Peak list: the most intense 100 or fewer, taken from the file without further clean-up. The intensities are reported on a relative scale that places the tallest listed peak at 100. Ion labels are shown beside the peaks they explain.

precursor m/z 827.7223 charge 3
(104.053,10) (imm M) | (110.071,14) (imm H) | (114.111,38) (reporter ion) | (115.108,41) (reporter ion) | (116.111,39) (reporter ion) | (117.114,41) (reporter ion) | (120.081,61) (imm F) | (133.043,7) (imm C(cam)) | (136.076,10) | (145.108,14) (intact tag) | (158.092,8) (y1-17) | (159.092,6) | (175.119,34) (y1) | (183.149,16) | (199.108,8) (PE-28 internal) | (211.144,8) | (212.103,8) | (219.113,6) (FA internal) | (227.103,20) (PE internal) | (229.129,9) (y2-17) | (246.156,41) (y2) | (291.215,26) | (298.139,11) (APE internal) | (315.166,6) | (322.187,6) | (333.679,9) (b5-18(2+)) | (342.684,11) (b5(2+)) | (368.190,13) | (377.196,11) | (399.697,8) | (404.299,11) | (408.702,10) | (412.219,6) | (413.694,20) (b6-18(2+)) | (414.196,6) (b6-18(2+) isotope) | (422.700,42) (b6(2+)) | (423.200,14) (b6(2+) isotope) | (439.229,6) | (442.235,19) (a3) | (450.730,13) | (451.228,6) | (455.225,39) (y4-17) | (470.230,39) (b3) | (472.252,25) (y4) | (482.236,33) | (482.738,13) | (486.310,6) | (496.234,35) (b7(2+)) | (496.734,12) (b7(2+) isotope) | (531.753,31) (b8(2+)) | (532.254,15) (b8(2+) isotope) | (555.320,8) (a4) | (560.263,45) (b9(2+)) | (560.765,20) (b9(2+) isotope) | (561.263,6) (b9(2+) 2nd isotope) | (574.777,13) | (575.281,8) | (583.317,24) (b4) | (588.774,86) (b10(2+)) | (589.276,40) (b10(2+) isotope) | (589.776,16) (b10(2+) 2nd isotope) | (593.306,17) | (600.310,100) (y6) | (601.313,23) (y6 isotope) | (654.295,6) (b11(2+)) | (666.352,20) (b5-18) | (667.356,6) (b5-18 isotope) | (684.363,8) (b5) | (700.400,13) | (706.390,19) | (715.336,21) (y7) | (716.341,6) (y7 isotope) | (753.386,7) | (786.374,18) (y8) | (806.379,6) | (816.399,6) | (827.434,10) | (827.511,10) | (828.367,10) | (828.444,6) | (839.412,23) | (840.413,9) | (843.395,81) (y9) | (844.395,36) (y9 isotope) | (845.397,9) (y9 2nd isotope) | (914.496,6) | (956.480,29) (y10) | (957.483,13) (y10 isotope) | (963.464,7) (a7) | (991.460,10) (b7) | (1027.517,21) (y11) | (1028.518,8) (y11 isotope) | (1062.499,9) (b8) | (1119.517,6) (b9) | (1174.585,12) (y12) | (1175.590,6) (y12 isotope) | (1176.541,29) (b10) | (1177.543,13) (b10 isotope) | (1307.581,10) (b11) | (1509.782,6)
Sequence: [+144.1021]-MGHLTC[+57.0215]FAGGMFALGADGAPEAR
P(correct): 0.99
Theoretical neutral mass: 2480.1521 Da
Matched intensity: 79%
Backbone bonds with an ion: 18 of 22
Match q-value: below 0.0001

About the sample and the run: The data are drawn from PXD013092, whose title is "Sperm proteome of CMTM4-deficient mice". The sample analysed here came from Mus musculus. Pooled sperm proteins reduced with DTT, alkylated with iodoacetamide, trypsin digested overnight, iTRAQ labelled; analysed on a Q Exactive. Sample details: material: sperm; itraq mix: Cmtm4 knockout and wild type. Proteins were cut into peptides with trypsin. Instrument = Q Exactive.